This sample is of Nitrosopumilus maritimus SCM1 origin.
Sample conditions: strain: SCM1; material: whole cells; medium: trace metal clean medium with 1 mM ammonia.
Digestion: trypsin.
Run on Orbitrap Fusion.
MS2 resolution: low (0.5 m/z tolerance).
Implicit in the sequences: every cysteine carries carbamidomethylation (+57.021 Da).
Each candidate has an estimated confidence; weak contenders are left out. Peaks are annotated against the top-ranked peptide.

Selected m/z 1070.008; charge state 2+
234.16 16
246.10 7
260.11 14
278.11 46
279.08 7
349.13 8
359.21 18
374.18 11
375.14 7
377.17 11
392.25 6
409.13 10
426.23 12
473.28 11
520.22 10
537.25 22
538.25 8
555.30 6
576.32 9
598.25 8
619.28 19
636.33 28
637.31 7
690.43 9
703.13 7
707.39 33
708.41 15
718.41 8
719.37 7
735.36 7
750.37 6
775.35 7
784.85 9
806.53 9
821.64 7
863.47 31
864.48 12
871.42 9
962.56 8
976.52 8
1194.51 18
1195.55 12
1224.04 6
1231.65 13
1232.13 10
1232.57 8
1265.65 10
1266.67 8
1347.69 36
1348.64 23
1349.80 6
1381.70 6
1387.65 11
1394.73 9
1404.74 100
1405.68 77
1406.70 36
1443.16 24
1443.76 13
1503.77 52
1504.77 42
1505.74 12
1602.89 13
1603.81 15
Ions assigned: {"y2 +SK": 234.16, "y3 +D": 349.13, "y5 +NL": 576.32, "y6 +M": 707.39, "y7 +V": 806.53, "y8 +G": 863.47, "y9 +L": 976.52, "y12 +PNC": 1347.69, "y13 +G": 1404.74, "y13++": 703.13, "y14 +V": 1503.77, "y15 +V": 1602.89, "b2 +YN": 278.11, "b3 +M": 409.13, "b4 +Q": 537.25, "b5 +V": 636.33, "b6 +V": 735.36, "y6-NH3": 690.43, "y13-NH3": 1387.65, "b2-H2O": 260.11, "b3-NH3": 392.25, "b4-NH3": 520.22, "b5-NH3": 619.28, "b6-NH3": 718.41, "b7-NH3": 775.35, "b8-H2O": 871.42, "b4 13C": 538.25, "b5 13C": 637.31, "y6 13C": 708.41, "y8 13C": 864.48, "y12 13C": 1348.64, "y13 13C": 1405.68, "y14 13C": 1504.77, "y15 13C": 1603.81}
Likeliest peptide: YNMQVVGPNCLGVMNLDSK
Match probability: 0.99
Mods: only the fixed ones | Chemical formula: C90H147N25O29S3 | Calculated monoisotopic mass: 2137.9959 Da | Matched intensity: 69% | Cleavages seen: 13 of 18 | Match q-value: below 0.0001 | Neutral mass: 2138.001 Da